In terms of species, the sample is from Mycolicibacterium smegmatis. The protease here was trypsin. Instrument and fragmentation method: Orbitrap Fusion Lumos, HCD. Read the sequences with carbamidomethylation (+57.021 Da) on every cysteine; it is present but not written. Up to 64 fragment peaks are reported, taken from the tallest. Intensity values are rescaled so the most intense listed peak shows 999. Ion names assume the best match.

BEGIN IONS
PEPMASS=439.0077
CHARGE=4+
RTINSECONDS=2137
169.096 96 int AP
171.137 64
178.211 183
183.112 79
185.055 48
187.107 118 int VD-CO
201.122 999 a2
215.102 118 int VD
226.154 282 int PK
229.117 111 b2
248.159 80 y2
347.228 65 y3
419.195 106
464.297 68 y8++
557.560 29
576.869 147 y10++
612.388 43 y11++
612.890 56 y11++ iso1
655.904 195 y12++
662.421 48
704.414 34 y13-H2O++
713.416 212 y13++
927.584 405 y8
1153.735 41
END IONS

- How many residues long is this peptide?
  Number of residues: 16.

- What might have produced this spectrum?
  DLVDSAPKPLLEKVTK - 0.99

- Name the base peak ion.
  For m/z 201.122, the assignment is a2: the first 2 residues (DL), charge 1+, minus CO.

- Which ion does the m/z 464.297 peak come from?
  It is y8++ at m/z 464.297: the last 8 residues (PLLEKVTK), charge 2+.

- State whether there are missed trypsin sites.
  The count is 1, after K13.